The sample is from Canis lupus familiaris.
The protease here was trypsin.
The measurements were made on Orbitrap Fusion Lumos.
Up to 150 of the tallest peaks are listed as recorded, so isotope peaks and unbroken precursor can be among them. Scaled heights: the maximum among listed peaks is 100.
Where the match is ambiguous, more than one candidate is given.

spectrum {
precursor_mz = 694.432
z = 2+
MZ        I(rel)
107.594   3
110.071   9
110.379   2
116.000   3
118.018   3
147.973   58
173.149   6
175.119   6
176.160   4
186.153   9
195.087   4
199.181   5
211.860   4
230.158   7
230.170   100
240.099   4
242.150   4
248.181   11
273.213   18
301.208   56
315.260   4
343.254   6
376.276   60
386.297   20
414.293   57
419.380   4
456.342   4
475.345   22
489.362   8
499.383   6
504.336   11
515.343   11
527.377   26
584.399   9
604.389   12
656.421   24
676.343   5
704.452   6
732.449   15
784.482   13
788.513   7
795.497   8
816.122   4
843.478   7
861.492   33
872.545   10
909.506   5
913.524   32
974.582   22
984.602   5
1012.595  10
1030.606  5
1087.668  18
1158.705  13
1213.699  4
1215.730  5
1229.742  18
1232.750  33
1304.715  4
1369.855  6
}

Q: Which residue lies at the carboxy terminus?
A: Lysine, written K.

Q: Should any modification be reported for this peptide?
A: Yes, it is modified: a TMT 6/10/11-plex tag on the N-terminus and a TMT 6/10/11-plex tag on K8.

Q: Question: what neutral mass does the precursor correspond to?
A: 1386.849 Da, from (m/z − 1.00728) × 2.

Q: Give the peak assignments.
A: y1 = 376.276, y2 = 475.345, y3 = 604.389, y4 = 732.449, y5 = 861.492, y6 = 974.582, y7 = 1087.668, b1 = 301.208, b2 = 414.293, b3 = 527.377, b4 = 656.421, b5 = 784.482, b6 = 913.524, b7 = 1012.595, y5-H2O = 843.478, a1 = 273.213, a2 = 386.297, a3 = 499.383, a7 = 984.602, intact tag = 230.170

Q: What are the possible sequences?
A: (tmt)-ALIEQEVK(tmt)
Chance of being right: 99%

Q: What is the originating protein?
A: palmitoyl-protein hydrolase (TCEA1, A0A8C0NZZ8), residues 290 to 297; number of other genes with the same peptide: 1.

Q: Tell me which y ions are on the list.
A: y1, y2, y3, y4, y5, y6 and y7.

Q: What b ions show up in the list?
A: b1, b2, b3, b4, b5, b6 and b7.

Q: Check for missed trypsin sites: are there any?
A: The peptide contains none.